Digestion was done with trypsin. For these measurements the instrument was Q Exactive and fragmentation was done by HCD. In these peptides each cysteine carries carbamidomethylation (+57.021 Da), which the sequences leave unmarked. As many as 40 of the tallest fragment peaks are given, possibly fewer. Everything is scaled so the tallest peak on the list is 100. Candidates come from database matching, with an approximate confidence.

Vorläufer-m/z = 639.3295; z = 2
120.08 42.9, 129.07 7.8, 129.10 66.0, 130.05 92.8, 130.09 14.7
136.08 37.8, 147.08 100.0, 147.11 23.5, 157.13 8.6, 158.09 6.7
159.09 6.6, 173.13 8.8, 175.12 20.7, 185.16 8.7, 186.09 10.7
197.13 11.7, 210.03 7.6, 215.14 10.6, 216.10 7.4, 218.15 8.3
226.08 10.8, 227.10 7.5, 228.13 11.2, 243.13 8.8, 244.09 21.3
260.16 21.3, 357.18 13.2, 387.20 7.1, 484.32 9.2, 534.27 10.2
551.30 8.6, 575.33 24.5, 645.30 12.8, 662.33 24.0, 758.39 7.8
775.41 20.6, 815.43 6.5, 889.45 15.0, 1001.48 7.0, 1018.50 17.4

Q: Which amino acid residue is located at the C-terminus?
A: Glutamine (Q)

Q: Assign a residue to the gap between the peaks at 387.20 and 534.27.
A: A gap of 147.07 fits phenylalanine (F), residue mass 147.07.

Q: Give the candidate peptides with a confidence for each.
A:
* KGSNFQLNELQ | 0.99

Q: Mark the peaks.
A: 147.08 [y_1+], 260.16 [y_2+], 387.20 [b_4+], 534.27 [b_5+], 662.33 [b_6+], 775.41 [b_7+], 889.45 [b_8+], 1018.50 [b_9+], 129.07 [y_1-H2O+], 130.05 [y_1-NH3+], 243.13 [y_2-NH3+], 645.30 [b_6-NH3+], 758.39 [b_7-NH3+], 1001.48 [b_9-NH3+], 216.10 [NE-CO internal], 226.08 [NE-H2O internal], 228.13 [LN internal], 244.09 [NE internal], 357.18 [LNE internal], 120.08 [imm. F]

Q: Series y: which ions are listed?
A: y1 and y2.

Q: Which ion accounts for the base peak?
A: The identity of the m/z 147.08 peak is y_1+: the last residue (Q), charge 1+.